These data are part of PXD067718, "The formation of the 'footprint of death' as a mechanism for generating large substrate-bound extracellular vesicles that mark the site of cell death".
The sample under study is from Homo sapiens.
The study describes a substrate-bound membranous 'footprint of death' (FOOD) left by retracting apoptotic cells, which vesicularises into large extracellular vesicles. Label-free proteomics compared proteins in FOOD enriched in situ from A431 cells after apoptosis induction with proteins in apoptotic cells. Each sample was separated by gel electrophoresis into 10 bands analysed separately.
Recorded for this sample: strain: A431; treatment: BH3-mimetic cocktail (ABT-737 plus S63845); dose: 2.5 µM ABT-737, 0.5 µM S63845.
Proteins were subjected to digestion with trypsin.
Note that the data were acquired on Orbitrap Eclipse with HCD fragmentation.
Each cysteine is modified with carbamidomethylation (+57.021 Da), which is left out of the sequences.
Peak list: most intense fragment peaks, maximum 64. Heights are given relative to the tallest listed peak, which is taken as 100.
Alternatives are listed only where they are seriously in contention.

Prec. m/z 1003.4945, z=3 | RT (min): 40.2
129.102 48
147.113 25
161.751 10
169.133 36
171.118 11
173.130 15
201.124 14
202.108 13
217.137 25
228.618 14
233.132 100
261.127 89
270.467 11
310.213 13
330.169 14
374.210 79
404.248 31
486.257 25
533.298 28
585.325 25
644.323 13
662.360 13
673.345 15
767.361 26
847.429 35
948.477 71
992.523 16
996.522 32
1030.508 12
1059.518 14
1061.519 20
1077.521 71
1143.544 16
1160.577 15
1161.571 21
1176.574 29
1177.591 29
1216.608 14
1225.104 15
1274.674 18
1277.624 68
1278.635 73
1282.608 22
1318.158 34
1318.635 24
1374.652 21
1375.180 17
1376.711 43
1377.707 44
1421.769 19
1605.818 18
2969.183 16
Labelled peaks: a2 (233.132); b2 (261.127); b3 (374.210); y11 isotope (1278.635); y9 (1077.521); y8 (948.477); y11 (1277.624); y1-H2O (129.102); y12 isotope (1377.707); y12 (1376.711); y7 (847.429); y4 (404.248); y10 (1176.574); y5 (533.298); b13++ (767.361); y1 (147.113); int(KEEV) (486.257); y22++ (1282.608); y24++ (1374.652); int(VT-CO) (173.130); y21++ (1225.104); y20++ (1160.577); int(TVE) (330.169); y9-H2O (1059.518); int(VT) (201.124); y21-NH3++ (1216.608); y6-NH3 (644.323); b3-CH4SO (310.213)
Ranked matches: {"M(+15.99)LLADQ(+0.98)GQSWKEEVVTVETWQEGSLK": 0.80, "M(+15.99)LLADQGQSWKEEVVTVETWQEGSLK isolated at M+1": 0.15}
Protein: Glutathione S-transferase P (GSTP1, P09211); Taxon: Homo sapiens; Measured neutral mass: 3007.462 Da